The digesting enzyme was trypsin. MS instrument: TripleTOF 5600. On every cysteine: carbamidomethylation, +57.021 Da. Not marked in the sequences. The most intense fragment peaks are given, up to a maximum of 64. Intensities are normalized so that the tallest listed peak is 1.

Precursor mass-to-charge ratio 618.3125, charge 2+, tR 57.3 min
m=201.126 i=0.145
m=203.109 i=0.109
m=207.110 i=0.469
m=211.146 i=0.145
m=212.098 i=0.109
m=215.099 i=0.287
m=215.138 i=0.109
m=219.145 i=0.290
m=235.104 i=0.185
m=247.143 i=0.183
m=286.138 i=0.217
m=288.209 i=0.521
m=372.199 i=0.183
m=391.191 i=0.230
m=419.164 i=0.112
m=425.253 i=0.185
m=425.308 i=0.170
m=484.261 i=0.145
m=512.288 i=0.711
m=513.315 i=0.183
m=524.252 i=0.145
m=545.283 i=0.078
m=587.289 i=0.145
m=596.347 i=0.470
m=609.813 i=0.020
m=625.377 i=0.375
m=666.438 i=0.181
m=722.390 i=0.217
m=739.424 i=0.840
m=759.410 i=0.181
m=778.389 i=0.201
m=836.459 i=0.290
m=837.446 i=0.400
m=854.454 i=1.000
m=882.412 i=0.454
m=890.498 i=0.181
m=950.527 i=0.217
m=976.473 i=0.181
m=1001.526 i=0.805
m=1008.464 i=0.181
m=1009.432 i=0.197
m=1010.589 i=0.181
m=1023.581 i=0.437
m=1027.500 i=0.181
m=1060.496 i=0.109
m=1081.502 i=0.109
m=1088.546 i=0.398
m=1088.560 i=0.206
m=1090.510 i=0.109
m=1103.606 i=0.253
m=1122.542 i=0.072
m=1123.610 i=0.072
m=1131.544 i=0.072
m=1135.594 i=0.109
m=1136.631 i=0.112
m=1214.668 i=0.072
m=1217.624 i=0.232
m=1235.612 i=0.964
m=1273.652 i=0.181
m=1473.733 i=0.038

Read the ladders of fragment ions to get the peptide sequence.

Precursor neutral mass is 1234.610 Da (m/z 618.3125, charge state 2+).

y ions: C-terminus first, starting mass water plus a proton (19.018):
y? 512.288: +493.270 = an open gap
y? 625.377: +113.089 = L/I
y? 739.424: +114.047 = N
y? 854.454: +115.030 = D
y? 1001.526: +147.072 = F
y? 1088.546: +87.020 = S
Gap from the last y ion to MH+: 147.07 = F

What the steps support is FSFDNL(493.270 Da); they leave the rest open. I and L are not distinguished.

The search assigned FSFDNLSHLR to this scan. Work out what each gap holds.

SHLR weighs 493.276, for the gap of 493.270.
Calculated mass 1234.609 Da; observed 1234.610 Da.

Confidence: 99%
Matched peaks: 512.288 -> y4, 625.377 -> y5, 739.424 -> y6, 854.454 -> y7, 1001.526 -> y8, 1088.546 -> y9, 235.104 -> b2, 722.390 -> y6-NH3, 207.110 -> a2, 1235.612 -> prec